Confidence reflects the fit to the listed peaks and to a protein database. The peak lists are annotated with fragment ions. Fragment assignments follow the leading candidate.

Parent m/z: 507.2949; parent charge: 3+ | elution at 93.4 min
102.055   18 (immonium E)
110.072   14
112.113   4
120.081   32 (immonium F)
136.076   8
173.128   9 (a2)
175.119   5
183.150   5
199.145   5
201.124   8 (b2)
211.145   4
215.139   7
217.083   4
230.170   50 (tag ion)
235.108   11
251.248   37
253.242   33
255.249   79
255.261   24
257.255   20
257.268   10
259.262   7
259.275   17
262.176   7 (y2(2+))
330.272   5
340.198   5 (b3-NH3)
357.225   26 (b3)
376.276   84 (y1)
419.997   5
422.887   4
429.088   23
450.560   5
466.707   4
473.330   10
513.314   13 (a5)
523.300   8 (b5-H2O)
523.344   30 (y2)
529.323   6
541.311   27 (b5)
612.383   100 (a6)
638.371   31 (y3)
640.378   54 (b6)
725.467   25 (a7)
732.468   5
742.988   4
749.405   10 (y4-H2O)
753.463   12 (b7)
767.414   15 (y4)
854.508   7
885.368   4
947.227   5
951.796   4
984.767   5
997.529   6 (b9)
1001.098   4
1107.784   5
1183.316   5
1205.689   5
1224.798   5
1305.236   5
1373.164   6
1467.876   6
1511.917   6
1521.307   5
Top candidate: TVRPSVLEDFK[TMT6plex] 99%
Mods: a TMT 6/10/11-plex tag on K11; Calculated monoisotopic mass: 1518.8609 Da; Error: +1.3 ppm; Share of listed intensity explained: 56%; Backbone bonds with an ion: 8 of 10; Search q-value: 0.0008; Protein match: Protein AMBP (A0A3Q2E1V6)

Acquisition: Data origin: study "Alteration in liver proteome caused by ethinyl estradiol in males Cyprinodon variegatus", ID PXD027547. Sampled organism(s): Cyprinodon variegatus. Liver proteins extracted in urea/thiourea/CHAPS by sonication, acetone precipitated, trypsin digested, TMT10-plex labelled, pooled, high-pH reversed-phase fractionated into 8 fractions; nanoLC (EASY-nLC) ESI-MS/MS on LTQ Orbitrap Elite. Conditions of this sample: run type: fraction series; material: liver; sex: male; TMT mix: 5 ethinyl estradiol 100 ng/L pools and 5 solvent control (DMSO) pools; time: 7 days exposure. The proteins underwent trypsin digestion. The instrument used was LTQ Orbitrap Elite.